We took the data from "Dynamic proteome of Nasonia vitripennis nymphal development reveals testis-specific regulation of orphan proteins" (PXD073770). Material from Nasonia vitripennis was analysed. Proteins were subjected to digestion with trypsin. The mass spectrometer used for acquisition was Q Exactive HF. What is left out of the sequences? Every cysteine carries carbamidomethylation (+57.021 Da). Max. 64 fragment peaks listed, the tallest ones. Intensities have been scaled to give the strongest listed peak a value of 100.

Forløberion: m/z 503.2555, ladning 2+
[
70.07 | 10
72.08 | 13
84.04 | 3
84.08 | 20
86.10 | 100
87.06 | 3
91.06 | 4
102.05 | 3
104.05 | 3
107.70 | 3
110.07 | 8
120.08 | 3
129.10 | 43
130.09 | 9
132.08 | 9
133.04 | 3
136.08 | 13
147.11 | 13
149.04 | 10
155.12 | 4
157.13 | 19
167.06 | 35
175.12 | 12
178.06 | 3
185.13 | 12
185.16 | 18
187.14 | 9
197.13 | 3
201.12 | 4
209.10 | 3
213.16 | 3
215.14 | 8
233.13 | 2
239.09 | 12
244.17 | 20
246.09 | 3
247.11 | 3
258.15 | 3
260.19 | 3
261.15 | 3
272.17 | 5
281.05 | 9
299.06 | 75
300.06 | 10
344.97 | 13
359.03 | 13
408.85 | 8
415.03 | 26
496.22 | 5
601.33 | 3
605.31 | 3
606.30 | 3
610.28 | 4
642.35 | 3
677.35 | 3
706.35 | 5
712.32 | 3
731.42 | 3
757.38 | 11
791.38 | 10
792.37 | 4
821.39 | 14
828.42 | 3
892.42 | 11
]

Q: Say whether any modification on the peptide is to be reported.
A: Yes. Modification list: oxidation on M7.

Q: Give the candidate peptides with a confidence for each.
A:
* IADTSVM[Oxidation]PR: 99%

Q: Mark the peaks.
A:
70.07: imm P
72.08: imm V
86.10: imm L/I
104.05: imm M
157.13: a2
175.12: y1
185.13: b2
272.17: y2
605.31: y5
642.35: y6-CH4SO
706.35: y6
757.38: y7-CH4SO
821.39: y7
828.42: y8-CH4SO
892.42: y8